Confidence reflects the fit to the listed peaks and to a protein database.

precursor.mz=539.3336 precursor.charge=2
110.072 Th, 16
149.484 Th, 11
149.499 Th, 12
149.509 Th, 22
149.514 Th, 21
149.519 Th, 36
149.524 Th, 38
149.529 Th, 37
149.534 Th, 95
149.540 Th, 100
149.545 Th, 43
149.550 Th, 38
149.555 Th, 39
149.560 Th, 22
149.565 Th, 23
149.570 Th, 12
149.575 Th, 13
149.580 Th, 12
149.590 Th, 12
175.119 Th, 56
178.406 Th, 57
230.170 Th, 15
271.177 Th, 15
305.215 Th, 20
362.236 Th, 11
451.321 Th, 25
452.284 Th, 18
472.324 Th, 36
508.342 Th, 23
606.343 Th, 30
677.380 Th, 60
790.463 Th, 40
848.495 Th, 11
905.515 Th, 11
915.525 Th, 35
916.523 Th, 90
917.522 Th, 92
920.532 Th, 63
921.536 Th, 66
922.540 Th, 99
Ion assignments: y1 +R = 175.119 | y4 +AII = 472.324 | b3 +[TMTpro]-TAE = 606.343 | b4 +A = 677.380 | b5 +I = 790.463 | y2-NH3 = 271.177 | whole tag = 305.215
Top candidate: [TMTpro]-TAEAIIR
Estimated confidence: 0.85
Alternatives: [TMTpro]-TAEALLR (prob. 0.10)
Modifications: a TMTpro tag on the N-terminus
Calculated mass: 1076.6514 Da
Error: +1.1 ppm
Intensity explained: 17%
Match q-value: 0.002
Order taken from the database: T1-E3

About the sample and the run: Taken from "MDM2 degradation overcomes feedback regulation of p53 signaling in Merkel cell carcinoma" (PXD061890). Species of origin: Homo sapiens. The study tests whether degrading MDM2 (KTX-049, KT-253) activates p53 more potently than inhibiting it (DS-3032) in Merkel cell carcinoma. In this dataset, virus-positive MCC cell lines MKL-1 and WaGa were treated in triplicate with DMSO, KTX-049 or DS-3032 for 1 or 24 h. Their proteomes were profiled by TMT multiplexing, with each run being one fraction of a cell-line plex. The digest was prepared with trypsin. The fragmentation method was HCD, and the measurements were made on Orbitrap Fusion Lumos.